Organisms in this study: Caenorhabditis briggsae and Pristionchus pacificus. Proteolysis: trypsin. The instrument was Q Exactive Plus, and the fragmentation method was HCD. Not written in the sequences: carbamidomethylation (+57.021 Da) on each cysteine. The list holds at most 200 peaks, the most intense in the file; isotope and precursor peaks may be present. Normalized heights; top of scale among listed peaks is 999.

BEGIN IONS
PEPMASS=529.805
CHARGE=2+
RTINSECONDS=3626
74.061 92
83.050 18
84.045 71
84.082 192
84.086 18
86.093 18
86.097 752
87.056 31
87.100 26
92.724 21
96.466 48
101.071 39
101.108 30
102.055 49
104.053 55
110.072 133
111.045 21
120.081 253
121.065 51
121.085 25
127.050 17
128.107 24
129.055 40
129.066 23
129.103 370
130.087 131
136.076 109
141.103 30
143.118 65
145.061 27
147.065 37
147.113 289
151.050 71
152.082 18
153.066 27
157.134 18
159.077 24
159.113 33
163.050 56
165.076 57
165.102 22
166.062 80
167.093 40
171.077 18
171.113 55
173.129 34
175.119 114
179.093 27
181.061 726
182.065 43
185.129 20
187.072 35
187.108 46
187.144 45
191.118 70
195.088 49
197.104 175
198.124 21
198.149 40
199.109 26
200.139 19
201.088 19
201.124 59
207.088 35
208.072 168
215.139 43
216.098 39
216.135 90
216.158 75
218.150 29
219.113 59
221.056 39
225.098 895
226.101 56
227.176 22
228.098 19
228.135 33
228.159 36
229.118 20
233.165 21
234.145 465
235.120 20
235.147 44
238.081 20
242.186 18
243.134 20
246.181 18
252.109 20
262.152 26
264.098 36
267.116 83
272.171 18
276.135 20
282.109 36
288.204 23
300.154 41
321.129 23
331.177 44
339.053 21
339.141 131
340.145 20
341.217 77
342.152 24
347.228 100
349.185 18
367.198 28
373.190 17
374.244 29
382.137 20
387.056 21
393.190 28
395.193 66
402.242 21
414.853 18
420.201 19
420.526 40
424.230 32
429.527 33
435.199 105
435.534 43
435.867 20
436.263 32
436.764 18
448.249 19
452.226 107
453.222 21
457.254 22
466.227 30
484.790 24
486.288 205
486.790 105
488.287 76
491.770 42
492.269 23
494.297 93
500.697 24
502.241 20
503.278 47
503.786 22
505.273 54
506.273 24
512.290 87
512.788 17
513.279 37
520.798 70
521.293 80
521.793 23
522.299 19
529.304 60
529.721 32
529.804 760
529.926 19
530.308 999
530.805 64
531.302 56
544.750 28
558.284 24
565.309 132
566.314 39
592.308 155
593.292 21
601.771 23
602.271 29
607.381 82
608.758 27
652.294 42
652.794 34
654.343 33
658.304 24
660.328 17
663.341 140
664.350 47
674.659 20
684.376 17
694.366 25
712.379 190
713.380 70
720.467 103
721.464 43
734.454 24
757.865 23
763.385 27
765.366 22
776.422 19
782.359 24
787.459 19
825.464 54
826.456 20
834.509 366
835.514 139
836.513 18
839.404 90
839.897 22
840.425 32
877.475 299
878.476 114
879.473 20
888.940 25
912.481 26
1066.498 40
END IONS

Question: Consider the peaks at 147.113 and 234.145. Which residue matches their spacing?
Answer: Peak-to-peak difference 87.032; matches serine (S), residue mass 87.032.

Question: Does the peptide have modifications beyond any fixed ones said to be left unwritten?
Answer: No, there is none to report.

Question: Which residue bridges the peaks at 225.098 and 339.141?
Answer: Observed difference: 114.043. Matching residue: asparagine (N). Residue mass: 114.043.

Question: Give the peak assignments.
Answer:
m/z 84.082: immonium K-NH3
m/z 86.097: immonium L/I
m/z 87.056: immonium N
m/z 87.100: immonium L/I 13C
m/z 101.108: immonium K
m/z 110.072: immonium H
m/z 120.081: immonium F
m/z 121.085: immonium F 13C
m/z 129.103: y1-H2O
m/z 130.087: y1-NH3
m/z 147.113: y1
m/z 173.129: IS-CO internal
m/z 197.104: a2
m/z 200.139: NL-CO internal
m/z 201.124: IS internal
m/z 207.088: b2-H2O
m/z 216.135: y2-H2O
m/z 225.098: b2
m/z 226.101: b2 13C
m/z 227.176: LL internal
m/z 228.135: NL internal
m/z 234.145: y2
m/z 235.147: y2 13C
m/z 252.109: HN internal
m/z 321.129: b3-H2O
m/z 339.141: b3
m/z 340.145: b3 13C
m/z 341.217: NLL internal
m/z 347.228: y3
m/z 374.244: LLF internal
m/z 424.230: a4
m/z 435.199: b4-NH3
m/z 452.226: b4
m/z 486.288: y8^2
m/z 486.790: y8^2 13C
m/z 488.287: NLLF internal
m/z 494.297: y4
m/z 520.798: precursor-H2O^2
m/z 521.293: precursor-NH3^2
m/z 521.793: precursor-NH3^2 13C
m/z 522.299: precursor-NH3^2 13C2
m/z 529.804: precursor^2
m/z 530.308: precursor^2 13C
m/z 530.805: precursor^2 13C2
m/z 531.302: precursor^2 13C3
m/z 565.309: b5
m/z 566.314: b5 13C
m/z 607.381: y5
m/z 694.366: b6-H2O
m/z 712.379: b6
m/z 713.380: b6 13C
m/z 720.467: y6
m/z 721.464: y6 13C
m/z 825.464: b7
m/z 834.509: y7
m/z 835.514: y7 13C
m/z 836.513: y7 13C2

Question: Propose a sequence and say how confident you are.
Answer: {"SHNLLFISK": "near certain, 99%"}

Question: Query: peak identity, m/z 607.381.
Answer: m/z 607.381 is y5: the last 5 residues (LFISK), charge 1+.

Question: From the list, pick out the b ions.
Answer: b2, b3, b4, b5, b6 and b7.